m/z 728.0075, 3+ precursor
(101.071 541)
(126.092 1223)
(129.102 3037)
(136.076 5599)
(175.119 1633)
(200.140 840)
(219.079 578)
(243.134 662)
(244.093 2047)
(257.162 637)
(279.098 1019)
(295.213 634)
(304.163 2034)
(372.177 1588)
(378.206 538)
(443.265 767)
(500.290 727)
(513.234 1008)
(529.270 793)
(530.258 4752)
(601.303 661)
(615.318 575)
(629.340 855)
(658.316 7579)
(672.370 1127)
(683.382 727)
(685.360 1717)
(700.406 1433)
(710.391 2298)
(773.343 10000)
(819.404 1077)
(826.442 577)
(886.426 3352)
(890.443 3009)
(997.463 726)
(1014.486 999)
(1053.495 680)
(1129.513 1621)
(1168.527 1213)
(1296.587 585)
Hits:
#1 KSGK(ac)GTAM(ox)AYDQIDGAPEER, 90%
Mods: acetylation on K4 and oxidation on M8
Matched intensity: 77%
Cleavages seen: 14 of 19
From protein: Elongation factor Tu (tuf, P33166)
Protein positions: 39-58
Order taken from the database: K1-K4, T6-A7, P17-E18
Annotation:
(101.071 541) immonium Q
(126.092 1223) immonium K(ac)-17
(129.102 3037) ?
(136.076 5599) immonium Y
(175.119 1633) y1
(200.140 840) ?
(219.079 578) AM(ox) internal
(243.134 662) ?
(244.093 2047) DQ internal
(257.162 637) ?
(279.098 1019) YD internal
(295.213 634) ?
(304.163 2034) y2
(372.177 1588) ?
(378.206 538) ?
(443.265 767) b4
(500.290 727) b5
(513.234 1008) y4-17
(529.270 793) ?
(530.258 4752) y4
(601.303 661) y5
(615.318 575) ?
(629.340 855) ?
(658.316 7579) y6
(672.370 1127) b7
(683.382 727) ?
(685.360 1717) ?
(700.406 1433) ?
(710.391 2298) ?
(773.343 10000) y7
(819.404 1077) b8
(826.442 577) b9-64
(886.426 3352) y8
(890.443 3009) b9
(997.463 726) y9-17
(1014.486 999) y9
(1053.495 680) b10
(1129.513 1621) y10
(1168.527 1213) b11
(1296.587 585) b12

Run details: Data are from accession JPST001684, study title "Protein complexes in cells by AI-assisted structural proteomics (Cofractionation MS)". Source species: Bacillus subtilis subsp. subtilis str. 168. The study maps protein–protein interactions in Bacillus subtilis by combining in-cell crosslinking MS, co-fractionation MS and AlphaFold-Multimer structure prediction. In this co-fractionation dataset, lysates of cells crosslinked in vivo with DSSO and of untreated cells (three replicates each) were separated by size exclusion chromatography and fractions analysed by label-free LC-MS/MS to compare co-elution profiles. Sample details: strain: 168. The protease here was trypsin. Measurements were performed with Q Exactive as the instrument.